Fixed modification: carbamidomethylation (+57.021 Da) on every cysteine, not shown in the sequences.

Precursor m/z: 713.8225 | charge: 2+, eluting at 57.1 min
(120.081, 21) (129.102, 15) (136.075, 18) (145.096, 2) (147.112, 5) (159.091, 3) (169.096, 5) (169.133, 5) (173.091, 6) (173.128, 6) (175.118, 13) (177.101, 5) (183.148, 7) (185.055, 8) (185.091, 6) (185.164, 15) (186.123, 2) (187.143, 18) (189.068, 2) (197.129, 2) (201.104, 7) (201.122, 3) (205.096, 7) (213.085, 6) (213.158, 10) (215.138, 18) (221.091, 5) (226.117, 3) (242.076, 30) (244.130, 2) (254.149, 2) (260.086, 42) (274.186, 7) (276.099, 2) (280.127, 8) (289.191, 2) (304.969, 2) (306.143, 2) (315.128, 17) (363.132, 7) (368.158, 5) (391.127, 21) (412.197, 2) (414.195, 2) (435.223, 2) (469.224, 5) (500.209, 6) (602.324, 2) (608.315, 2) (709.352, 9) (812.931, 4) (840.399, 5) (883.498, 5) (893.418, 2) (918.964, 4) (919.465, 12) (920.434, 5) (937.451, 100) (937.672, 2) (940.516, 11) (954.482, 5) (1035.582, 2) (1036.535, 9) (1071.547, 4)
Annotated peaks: 175.118 = y1 +R, 608.315 = y5, 709.352 = y6 +T, 840.399 = y7 +M, 937.451 = y8 +P, 260.086 = b3 +DSG, 391.127 = b4 +M, 185.055 = b2-18, 242.076 = b3-18, 363.132 = a4, 169.133 = internal VP-28, 177.101 = internal GF-28, 189.068 = internal GM, 197.129 = internal VP, 205.096 = internal GF, 276.099 = internal SGM, 306.143 = internal TGF, 120.081 = Imm-F
Top hit: DSGMVPMTGFTQR (0.99)
Monoisotopic mass: 1425.6381 Da | Explained intensity: 49% | Backbone bonds with an ion: 7 of 12 | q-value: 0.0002 | Source protein: Muskelin (Mkln1, O89050) | Measured neutral mass: 1425.630 Da | Stretches of unproven order: D1-G3, G9-Q12

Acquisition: The sample derives from Mus musculus. Protease: trypsin. Spectra were recorded on Q Exactive HF using HCD fragmentation.